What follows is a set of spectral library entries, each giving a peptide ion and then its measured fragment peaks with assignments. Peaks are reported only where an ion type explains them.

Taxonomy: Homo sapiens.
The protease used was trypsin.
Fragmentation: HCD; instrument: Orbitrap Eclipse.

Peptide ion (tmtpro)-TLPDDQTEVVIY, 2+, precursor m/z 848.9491
519.344 : 100 b2+
846.449 : 32 b5+
731.423 : 24 b4+
406.260 : 20 b1+
328.112 : 17 internal-PDD
975.510 : 16 b6+ isotope
974.507 : 14 b6+
456.171 : 14 internal-PDDQ
327.128 : 12 internal-DQT-H2O
1204.595 : 11 b8+
305.213 : 10 whole tag
345.139 : 7 internal-DQT
295.164 : 6 y2+
501.334 : 6 b2-H2O+
1057.543 : 6 b7-H2O+
Est. probability: 99%

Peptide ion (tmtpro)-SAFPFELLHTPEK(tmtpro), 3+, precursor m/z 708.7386
610.351 : 100 b3+
677.414 : 87 y3+
983.513 : 54 b6+
110.071 : 42 imm(H)
451.320 : 35 y1+
1096.598 : 30 b7+
374.171 : 29 internal-PFE
463.283 : 27 b2+
778.462 : 25 y4+
1209.681 : 22 b8+
854.471 : 17 b5+
449.259 : 17 y5-H2O++
239.114 : 16 internal-HT
305.214 : 15 whole tag
392.246 : 13 b1+
582.357 : 12 a3+
120.081 : 11 imm(F)
245.128 : 10 internal-FP
915.519 : 10 y5+
580.362 : 10 y2+
897.509 : 9 y5-H2O+
251.150 : 7 internal-LH
487.255 : 7 internal-PFEL
217.133 : 6 internal-FP-CO
703.068 : 6 prec-NH3+++
339.211 : 6 y3++
826.477 : 5 a5+
955.517 : 4 a6+
Est. probability: 99%

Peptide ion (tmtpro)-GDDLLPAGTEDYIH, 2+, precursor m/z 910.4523
818.455 : 100 b5+
156.076 : 77 y1+
705.371 : 64 b4+
592.288 : 50 b3+
571.234 : 39 internal-PAGTED
110.071 : 33 imm(H)
790.461 : 20 a5+
269.160 : 19 y2+
1002.446 : 18 y9+
1388.681 : 17 b11+
986.545 : 13 b7+
136.075 : 10 imm(Y)
305.213 : 9 whole tag
456.208 : 9 internal-PAGTE
677.376 : 9 a4+
327.164 : 8 internal-PAGT
477.261 : 7 b2+
226.118 : 7 internal-PAG
251.149 : 6 y2-H2O+
Est. probability: 99%